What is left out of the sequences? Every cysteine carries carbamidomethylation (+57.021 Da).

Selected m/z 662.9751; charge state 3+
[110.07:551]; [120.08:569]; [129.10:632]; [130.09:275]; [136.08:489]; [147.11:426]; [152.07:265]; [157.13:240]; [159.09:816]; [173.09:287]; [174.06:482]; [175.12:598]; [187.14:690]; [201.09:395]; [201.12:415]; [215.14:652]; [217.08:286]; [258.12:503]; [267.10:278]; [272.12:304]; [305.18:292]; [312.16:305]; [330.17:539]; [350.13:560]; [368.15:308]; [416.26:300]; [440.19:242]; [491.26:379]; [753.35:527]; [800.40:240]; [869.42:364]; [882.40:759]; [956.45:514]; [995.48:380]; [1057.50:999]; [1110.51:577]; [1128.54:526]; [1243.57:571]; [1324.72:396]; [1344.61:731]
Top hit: FIHSSVEEEENFYATGK (prob. 0.60)
Fragment annotation: {"y1": 147.11, "y3": 305.18, "b7": 800.40, "y1-H2O": 129.10, "y1-NH3": 130.09, "imm. H": 110.07, "imm. F": 120.08, "imm. Y": 136.08}

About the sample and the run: The study covers Spodoptera frugiperda and Trichoplusia ni. Sample conditions: strain: Sf21; material: cells; extract: tryptic peptides, high pH reversed-phase prefractionated; method: MaxQuant Andromeda peak list, HCD FTMS. Proteins were subjected to digestion with trypsin. Note that fragments of known charge are reported as if singly charged.